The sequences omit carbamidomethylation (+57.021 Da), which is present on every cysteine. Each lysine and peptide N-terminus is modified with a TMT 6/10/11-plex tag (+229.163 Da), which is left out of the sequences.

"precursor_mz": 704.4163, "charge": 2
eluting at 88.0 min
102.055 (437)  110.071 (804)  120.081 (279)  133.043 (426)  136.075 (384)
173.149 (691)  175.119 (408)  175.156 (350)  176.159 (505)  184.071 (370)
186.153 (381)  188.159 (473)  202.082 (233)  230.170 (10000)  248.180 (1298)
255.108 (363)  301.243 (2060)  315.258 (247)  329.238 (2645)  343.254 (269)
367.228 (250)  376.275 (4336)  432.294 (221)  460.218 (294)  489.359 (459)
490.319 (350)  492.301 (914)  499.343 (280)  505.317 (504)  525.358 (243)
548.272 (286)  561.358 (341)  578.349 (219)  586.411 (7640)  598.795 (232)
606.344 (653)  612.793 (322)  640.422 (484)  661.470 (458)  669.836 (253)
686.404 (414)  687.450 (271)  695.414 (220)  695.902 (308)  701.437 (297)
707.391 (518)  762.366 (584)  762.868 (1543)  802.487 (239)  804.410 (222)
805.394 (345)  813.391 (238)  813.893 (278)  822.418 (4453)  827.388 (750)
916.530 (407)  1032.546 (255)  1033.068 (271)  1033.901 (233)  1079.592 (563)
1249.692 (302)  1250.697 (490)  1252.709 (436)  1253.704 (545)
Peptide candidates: {"VYNTDPLK": "high"}
Modified residues: only the fixed ones
Calculated mass: 1406.8175 Da
Mass error: +0.4 ppm
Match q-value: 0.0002
Protein: WD repeat domain phosphoinositide-interacting protein 3 (Wdr45b, Q9CR39)
Fragment matches: imm Y at 136.075 | tag ion at 230.170 | a1 at 301.243 | b1 at 329.238 | y1 at 376.275 | y2 at 489.359 | b2 at 492.301 | a3 at 578.349 | y3 at 586.411 | b3 at 606.344 | parent-H2O²⁺ at 695.414 | parent-NH3²⁺ at 695.902 | y4 at 701.437 | b4 at 707.391 | y5 at 802.487 | b5-H2O at 804.410 | b5-NH3 at 805.394 | b5 at 822.418 | y6 at 916.530 | b7 at 1032.546 | y7 at 1079.592

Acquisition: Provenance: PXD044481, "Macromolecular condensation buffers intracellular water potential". The sample material stems from Mus musculus. Experimental condition: material: primary lung fibroblasts; tmt channels: control, hypoosmotic, hyperosmotic, low temperature, high temperature (duplicates) mixed in one run. Cleavage enzyme: trypsin. These are HCD spectra acquired on Q Exactive.